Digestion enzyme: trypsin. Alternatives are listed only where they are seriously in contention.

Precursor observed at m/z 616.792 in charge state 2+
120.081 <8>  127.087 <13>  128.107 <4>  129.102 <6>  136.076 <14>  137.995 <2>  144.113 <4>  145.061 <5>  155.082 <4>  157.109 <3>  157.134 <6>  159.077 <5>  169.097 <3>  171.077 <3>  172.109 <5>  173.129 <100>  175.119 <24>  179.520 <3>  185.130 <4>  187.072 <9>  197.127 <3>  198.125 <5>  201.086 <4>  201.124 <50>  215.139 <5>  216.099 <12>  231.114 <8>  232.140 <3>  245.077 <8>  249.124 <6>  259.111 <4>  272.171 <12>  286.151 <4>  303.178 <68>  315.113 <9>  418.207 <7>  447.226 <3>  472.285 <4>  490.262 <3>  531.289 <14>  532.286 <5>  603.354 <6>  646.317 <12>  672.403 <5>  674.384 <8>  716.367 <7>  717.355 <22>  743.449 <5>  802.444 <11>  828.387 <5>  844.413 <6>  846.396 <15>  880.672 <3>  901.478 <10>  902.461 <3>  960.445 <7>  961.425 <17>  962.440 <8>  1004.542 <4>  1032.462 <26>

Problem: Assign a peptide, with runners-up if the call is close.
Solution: SLADEADIDQR, probability 0.99

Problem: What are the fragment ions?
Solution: 157.109 -> y1-H2O, 157.134 -> internal LA-CO, 159.077 -> internal AD-CO, 173.129 -> a2, 175.119 -> y1, 185.130 -> internal LA, 187.072 -> internal AD, 201.086 -> internal EA, 201.124 -> b2, 245.077 -> internal DE, 286.151 -> y2-NH3, 303.178 -> y2, 418.207 -> y3, 531.289 -> y4, 646.317 -> y5, 717.355 -> y6, 828.387 -> y7-H2O, 846.396 -> y7, 961.425 -> y8, 1032.462 -> y9